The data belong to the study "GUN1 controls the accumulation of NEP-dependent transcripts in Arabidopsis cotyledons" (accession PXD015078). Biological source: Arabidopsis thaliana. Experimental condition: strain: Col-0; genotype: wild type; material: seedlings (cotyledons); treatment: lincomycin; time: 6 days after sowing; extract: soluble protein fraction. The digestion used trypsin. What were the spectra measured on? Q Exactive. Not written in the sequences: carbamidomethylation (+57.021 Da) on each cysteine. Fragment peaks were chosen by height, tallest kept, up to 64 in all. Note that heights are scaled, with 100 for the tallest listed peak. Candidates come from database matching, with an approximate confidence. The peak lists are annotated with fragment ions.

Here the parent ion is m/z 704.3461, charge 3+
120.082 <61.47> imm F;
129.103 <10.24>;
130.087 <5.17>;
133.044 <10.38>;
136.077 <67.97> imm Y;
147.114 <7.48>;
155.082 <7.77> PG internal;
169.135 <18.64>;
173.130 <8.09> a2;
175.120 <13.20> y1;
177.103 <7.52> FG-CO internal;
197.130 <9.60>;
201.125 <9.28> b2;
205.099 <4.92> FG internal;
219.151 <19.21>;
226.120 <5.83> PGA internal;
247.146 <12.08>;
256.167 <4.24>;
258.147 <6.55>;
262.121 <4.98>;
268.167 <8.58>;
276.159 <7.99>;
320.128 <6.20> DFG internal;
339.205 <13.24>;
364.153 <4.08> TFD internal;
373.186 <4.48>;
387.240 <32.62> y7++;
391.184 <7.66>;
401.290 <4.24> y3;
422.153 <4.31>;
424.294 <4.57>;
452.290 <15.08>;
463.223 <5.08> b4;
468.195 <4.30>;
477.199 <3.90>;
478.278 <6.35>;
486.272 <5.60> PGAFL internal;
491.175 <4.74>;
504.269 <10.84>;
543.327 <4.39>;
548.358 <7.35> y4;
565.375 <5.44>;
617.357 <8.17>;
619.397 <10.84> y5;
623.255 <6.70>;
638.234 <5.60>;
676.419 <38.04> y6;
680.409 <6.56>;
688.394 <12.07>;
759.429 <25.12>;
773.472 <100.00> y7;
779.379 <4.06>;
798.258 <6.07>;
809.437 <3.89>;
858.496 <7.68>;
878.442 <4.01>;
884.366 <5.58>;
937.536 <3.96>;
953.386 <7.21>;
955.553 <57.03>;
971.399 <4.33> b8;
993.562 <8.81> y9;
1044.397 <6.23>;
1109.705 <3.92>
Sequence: VTFDYETDFGYPGAFLIR, secure
PTMs: none
Theoretical neutral mass: 2110.0048 Da
Precursor mass error: +5.5 ppm
Explained intensity: 52%
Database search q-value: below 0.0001
Neutral mass: 2110.016 Da